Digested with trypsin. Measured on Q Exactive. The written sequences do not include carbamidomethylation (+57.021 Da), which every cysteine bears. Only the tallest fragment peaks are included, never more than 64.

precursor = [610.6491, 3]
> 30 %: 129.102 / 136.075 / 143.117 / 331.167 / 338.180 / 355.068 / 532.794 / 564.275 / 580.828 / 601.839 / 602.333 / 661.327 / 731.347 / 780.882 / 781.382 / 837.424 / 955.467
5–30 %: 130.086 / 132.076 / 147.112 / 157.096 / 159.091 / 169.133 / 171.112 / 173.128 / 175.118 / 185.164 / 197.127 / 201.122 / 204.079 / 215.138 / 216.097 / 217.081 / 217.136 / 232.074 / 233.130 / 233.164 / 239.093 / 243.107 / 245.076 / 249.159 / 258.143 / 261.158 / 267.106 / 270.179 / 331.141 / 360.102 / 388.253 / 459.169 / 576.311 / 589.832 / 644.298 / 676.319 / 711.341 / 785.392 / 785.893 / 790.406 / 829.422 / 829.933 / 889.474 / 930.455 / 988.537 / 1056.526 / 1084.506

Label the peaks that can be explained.
- 175.118: y1 +R
- 338.180: y2 +Y
- 564.275: y4 +PE
- 661.327: y5 +P
- 331.167: y5++
- 731.347: y12++
- 780.882: y13++ +V
- 837.424: y14++ +L
- 157.096: b2 +GV
- 270.179: b3 +L
- 1056.526: b10
- 644.298: y5-NH3
- 129.102: a2
- 136.075: Y immonium
- 781.382: y13++ 13C

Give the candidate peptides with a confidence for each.
* GVLVGEREDTLPPEYR (0.99)